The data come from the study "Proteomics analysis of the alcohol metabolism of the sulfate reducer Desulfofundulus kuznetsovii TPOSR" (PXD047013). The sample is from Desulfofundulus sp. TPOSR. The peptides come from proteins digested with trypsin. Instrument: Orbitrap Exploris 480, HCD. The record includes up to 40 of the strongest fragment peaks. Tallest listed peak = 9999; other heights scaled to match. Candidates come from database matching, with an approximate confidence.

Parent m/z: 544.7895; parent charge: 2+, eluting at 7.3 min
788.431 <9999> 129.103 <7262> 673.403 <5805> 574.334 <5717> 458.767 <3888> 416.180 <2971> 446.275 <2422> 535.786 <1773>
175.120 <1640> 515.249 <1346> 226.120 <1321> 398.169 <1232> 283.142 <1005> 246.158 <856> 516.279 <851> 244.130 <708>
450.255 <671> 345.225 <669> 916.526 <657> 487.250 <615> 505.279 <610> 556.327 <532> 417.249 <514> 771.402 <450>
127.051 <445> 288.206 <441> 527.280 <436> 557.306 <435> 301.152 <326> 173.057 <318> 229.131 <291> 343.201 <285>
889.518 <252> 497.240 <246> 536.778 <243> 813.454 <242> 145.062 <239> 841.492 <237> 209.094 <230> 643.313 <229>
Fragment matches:
m/z 175.120: y1 +R
m/z 246.158: y2 +A
m/z 345.225: y3 +V
m/z 446.275: y4 +T
m/z 574.334: y5 +Q
m/z 673.403: y6 +V
m/z 788.431: y7 +D
m/z 916.526: y8 +K
m/z 458.767: y8^2
m/z 516.279: y9^2 +D
m/z 173.057: b2 +GD
m/z 301.152: b3 +K
m/z 416.180: b4 +D
m/z 515.249: b5 +V
m/z 643.313: b6 +Q
m/z 229.131: y2-NH3
m/z 556.327: y5-H2O
m/z 557.306: y5-NH3
m/z 771.402: y7-NH3
m/z 450.255: y8-NH3^2
m/z 283.142: b3-H2O
m/z 398.169: b4-H2O
m/z 497.240: b5-H2O
m/z 145.062: a2
m/z 535.786: precursor-H2O^2
m/z 244.130: int(DK)
m/z 343.201: int(KDV)
Sequences that fit:
1. GDKDVQTVAR 0.99
Mods: none
Precursor error: +2.1 ppm
Intensity explained: 78%
Bond coverage: 9 of 9
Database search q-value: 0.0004
Protein match: Tryptophan synthase beta chain (trpB, A0A1M6HGP1)